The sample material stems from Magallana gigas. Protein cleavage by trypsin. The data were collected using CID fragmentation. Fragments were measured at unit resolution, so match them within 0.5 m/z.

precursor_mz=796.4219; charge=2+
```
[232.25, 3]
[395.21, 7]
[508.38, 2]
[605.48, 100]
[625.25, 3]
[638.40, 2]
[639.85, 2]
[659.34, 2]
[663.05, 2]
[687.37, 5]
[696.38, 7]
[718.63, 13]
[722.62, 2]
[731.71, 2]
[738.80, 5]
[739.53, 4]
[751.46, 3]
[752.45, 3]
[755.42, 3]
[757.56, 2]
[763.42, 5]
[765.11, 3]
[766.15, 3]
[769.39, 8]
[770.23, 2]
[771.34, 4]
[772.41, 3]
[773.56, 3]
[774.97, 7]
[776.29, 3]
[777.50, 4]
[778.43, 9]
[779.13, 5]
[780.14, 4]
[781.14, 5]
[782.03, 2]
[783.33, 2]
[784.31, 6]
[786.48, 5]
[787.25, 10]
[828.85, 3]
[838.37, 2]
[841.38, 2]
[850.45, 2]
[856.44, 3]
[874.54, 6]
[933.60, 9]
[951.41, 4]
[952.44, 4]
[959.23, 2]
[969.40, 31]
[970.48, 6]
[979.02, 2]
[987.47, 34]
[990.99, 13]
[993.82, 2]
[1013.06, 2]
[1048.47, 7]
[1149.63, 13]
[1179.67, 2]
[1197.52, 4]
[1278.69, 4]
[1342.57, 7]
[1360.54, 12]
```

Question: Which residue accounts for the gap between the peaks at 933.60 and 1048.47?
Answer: Gap 114.87: aspartate (D), residue mass 115.03.

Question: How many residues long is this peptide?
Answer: It contains 14 residues.

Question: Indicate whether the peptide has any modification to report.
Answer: No reportable modification.

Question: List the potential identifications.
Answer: VTLETDQSLPLYGR - very high

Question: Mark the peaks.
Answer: 232.25 -> y2, 395.21 -> y3, 508.38 -> y4, 605.48 -> y5, 659.34 -> b6, 696.38 -> y12^2+, 718.63 -> y6, 769.39 -> b7-H2O, 770.23 -> b7-H2O 13C, 856.44 -> b8-H2O, 874.54 -> b8, 933.60 -> y8, 969.40 -> b9-H2O, 987.47 -> b9, 1048.47 -> y9, 1149.63 -> y10, 1179.67 -> b11-H2O, 1197.52 -> b11, 1278.69 -> y11, 1342.57 -> b12-H2O, 1360.54 -> b12

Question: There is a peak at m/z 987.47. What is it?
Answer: m/z 987.47 is labelled b9, which refers to the first 9 residues (VTLETDQSL), charge 1+.

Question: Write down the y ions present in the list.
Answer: y2, y3, y4, y5, y6, y8, y9, y10, y11 and y12.

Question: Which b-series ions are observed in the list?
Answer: b6, b8, b9, b11 and b12.